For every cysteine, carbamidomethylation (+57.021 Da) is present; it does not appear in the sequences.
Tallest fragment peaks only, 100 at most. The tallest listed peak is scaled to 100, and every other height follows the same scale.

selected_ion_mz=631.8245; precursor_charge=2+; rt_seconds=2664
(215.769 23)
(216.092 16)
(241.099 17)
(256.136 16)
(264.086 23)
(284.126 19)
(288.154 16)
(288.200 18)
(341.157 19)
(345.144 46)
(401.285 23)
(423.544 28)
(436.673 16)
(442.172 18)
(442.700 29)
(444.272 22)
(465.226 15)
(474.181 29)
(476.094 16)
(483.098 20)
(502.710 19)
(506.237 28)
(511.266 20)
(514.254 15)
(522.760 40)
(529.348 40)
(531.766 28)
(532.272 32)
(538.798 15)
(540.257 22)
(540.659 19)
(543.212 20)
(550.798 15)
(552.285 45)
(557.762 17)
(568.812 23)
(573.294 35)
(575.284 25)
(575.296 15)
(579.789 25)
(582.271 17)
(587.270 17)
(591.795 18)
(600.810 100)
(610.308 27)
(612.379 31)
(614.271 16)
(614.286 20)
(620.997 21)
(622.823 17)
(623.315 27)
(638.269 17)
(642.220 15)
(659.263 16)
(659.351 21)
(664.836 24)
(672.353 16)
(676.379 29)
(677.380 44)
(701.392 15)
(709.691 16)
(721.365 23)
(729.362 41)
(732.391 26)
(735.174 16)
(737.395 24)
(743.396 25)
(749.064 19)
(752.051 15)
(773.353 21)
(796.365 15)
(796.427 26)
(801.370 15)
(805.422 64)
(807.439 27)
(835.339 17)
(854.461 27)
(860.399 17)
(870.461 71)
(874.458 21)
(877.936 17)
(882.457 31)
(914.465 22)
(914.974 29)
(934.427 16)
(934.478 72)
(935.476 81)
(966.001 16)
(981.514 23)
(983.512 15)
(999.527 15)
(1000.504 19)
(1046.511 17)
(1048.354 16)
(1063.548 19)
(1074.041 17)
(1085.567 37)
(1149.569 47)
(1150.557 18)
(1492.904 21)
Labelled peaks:
288.200,y2
401.285,y3
522.760,y8-18^2
529.348,y4
531.766,y8^2
532.272,y8^2 13C
575.284,y9^2
587.270,b5
622.823,prec-18^2
623.315,prec-17^2
659.351,y5-17
676.379,y5
805.422,y6
934.478,y7
935.476,y7 13C
1085.567,y9-64
1149.569,y9
Best hit: ISQEEM[Oxidation]QIIR
Conf.: firm
PTMs: oxidation on M6
Formula: C52H91N15O19S
Monoisotopic mass: 1261.6336 Da
Mass error: +0.6 ppm
Intensity explained: 25%
Species: Schizosaccharomyces pombe
Precursor neutral mass: 1261.634 Da
Stretches of unproven order: I9-R10

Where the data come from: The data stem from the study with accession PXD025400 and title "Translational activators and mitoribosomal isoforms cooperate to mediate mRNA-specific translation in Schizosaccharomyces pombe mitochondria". The sample is from Schizosaccharomyces pombe 927. The study identifies translational activators (Cbp7, Cbp8) and partners controlling Cytb and Cox1 synthesis in fission yeast mitochondria. cMyc-tagged Cbp7, Mrh5 and Ppr4 were immunoprecipitated from mitochondrial extracts, with an untagged wild type as control, and co-purifying proteins were identified by LC-MS/MS. Protein digestion was performed with trypsin. The instrument was timsTOF Pro.